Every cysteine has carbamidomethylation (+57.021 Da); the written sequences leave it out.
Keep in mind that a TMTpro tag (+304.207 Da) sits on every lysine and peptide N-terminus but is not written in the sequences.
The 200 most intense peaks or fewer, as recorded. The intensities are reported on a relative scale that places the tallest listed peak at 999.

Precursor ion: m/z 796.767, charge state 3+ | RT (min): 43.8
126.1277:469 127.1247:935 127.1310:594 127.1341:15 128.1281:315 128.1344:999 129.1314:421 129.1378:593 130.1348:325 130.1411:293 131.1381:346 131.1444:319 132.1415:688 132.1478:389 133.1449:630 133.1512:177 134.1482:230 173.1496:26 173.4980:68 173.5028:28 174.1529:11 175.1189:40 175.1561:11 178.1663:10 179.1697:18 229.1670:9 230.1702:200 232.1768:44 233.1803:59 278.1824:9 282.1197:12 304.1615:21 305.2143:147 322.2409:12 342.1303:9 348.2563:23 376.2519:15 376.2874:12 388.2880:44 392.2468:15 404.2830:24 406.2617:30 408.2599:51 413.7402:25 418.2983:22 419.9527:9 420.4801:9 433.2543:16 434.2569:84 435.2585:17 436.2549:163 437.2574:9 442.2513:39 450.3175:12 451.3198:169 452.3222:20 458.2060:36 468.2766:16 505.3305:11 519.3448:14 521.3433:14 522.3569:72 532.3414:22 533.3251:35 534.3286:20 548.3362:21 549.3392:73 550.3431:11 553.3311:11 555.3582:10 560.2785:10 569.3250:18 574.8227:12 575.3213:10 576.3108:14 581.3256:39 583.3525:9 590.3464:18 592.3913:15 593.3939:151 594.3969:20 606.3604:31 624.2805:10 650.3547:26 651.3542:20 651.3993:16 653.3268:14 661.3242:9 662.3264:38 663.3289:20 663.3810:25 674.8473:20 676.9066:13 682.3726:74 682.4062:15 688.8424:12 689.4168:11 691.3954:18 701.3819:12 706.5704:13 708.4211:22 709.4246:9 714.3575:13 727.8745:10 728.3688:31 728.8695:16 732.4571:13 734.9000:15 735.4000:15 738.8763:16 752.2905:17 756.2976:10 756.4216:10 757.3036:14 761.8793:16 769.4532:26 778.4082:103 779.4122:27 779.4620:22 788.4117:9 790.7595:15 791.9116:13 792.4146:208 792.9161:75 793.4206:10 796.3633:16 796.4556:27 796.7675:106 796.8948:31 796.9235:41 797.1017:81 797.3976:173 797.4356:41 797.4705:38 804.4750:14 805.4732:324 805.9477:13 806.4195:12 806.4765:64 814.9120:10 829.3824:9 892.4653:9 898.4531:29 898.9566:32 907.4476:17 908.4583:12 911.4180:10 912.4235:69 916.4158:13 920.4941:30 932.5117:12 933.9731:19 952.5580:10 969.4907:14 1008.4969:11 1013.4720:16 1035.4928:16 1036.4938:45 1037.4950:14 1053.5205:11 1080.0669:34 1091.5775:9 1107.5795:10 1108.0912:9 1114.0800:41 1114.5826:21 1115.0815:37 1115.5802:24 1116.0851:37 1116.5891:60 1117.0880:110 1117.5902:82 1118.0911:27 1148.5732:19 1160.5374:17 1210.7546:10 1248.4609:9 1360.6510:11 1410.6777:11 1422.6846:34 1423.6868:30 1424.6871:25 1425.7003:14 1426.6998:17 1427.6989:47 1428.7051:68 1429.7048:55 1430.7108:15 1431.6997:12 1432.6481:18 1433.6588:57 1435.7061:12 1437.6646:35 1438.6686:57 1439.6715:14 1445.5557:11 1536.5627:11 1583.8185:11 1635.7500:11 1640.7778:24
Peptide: MLGGDEEKDPDAAK
Conf.: 99%
Modifications: only the fixed ones; Chemical formula: C84[13C]21H173N19[15N]6O34S; Explained intensity: 74%; Cleavages seen: 13 of 13; Protein match: Complexin-1 (Cplx1, P63041); Protein positions: 19-32; Organism: Rattus norvegicus
Annotation:
reporter ion: 128.13
reporter ion: 127.12
reporter ion: 132.14
reporter ion: 133.14
reporter ion: 127.13
reporter ion: 129.14
reporter ion: 126.13
reporter ion: 129.13
reporter ion: 132.15
reporter ion: 131.14
reporter ion: 130.13
y(5): 805.47
reporter ion: 131.14
reporter ion: 128.13
reporter ion: 130.14
reporter ion: 134.15
b(9)++: 792.41
reporter ion: 133.15
y(1): 451.32
b(1): 436.25
y(3): 593.39
tag ion: 305.21
p+++: 796.77
b(5): 778.41
p+++ iso1: 797.10
b(9)++ iso1: 792.92
b(2): 549.34
y(2): 522.36
y(5) iso1: 806.48
a(1): 408.26
b(7): 1036.49
p+++ iso2: 797.44
b(11)++ iso1: 898.96
b(3): 606.36
y(6): 920.49
b(11)++: 898.45
b(5) iso1: 779.41
b(4): 663.38
y(4): 708.42
y(1) iso1: 452.32
y(3) iso1: 594.40
b(12)++: 933.97
y(4)-NH3: 691.40
b(6): 907.45
b(8)++ iso1: 735.40
b(8)++: 734.90
p-H2O+++: 790.76
reporter ion: 127.13
b(13)++: 969.49
a(2): 521.34
b(7) iso1: 1037.50
y(9)++: 805.95
y(7)++: 676.91
internal DEEK: 806.42
b(6) iso1: 908.46
b(9): 1583.82
y(2)-NH3: 505.33
b(2) iso1: 550.34
a(7): 1008.50
b(9)++ iso2: 793.42
b(1) iso1: 437.26
y(4) iso1: 709.42

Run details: The sample originates from Rattus norvegicus. Conditions of this sample: material: whole brain. Cleavage enzyme: trypsin. Data were collected with HCD fragmentation on Orbitrap Fusion.